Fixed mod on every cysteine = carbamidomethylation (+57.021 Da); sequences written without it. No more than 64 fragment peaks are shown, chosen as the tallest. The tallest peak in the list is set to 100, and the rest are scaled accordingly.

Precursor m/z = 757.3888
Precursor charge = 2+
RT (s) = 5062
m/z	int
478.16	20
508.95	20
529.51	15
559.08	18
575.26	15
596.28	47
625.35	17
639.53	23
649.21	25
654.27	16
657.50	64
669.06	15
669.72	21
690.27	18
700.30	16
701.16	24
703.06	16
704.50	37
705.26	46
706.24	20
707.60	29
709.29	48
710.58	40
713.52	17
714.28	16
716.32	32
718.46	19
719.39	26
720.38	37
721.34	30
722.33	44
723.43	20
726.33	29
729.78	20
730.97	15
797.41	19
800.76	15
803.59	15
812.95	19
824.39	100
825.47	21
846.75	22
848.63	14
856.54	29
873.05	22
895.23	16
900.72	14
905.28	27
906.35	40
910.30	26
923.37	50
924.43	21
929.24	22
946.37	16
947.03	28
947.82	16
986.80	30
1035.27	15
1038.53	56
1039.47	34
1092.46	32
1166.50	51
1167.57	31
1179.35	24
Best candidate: ISM[Oxidation]QDVDLSLGSPK[Label:13C(6)15N(2)] - 99%
Elemental formula: C57[13C]6H108N14[15N]2O24S
Precursor mass error: +3.0 ppm
Explained intensity: 31%
Cleavages seen: 7 of 13
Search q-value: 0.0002
Protein: Neuroblast differentiation-associated protein AHNAK (AHNAK, Q09666)
Location: 500-513
Organism: Homo sapiens
Order not fixed by the main ion series: I1-S2, S9-K14
Peak annotations:
ion	m/z
y(6)	596.28
y(12)++	657.50
b(6)	690.27
y(7)	709.29
y(8)	824.39
y(8) 13C	825.47
y(9)	923.37
y(9) 13C	924.43
y(10)	1038.53
y(10) 13C	1039.47
y(11)	1166.50
y(11) 13C	1167.57

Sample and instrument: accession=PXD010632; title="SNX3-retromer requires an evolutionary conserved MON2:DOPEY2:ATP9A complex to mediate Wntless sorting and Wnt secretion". Biological source: Homo sapiens. Experimental condition: strain: RPE-1; material: cell lysate; extract: GFP nanotrap immunoprecipitation; silac channels: GFP (light), GFP-SNX3 (medium), GFP-SNX12 (heavy). Digestion of the proteins employed trypsin. Fragmentation was carried out by CID, with LTQ Orbitrap Velos as the instrument. Low-resolution MS/MS; allow 0.5 m/z on fragment masses.